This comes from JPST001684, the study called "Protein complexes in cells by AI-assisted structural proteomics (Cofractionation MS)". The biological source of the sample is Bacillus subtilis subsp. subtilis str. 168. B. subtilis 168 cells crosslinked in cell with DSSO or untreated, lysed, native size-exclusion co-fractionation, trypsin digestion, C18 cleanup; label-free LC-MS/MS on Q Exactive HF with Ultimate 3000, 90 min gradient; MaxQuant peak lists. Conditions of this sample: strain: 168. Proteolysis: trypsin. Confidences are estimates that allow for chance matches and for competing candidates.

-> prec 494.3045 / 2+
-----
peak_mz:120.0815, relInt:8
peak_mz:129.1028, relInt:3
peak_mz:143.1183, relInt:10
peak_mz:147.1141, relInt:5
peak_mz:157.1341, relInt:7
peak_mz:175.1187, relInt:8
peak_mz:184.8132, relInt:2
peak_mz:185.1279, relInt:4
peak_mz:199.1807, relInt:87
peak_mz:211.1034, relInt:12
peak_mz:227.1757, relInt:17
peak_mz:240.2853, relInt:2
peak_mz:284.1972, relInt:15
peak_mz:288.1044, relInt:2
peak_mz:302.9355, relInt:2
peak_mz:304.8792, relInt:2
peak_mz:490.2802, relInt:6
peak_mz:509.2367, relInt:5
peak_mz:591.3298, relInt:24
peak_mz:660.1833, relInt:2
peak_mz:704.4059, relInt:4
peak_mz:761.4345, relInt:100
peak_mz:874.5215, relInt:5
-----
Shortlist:
- LIGITMAIR 50%
- LIGITMALR 50%
These differ only by I and L, which have the same mass.
Peak assignments (first sequence):
- 157.1341: internal AI-CO
- 175.1187: y_1
- 185.1279: internal AI
- 199.1807: a_2
- 227.1757: b_2
- 284.1972: b_3
- 490.2802: y_4
- 591.3298: y_5
- 704.4059: y_6
- 761.4345: y_7
- 874.5215: y_8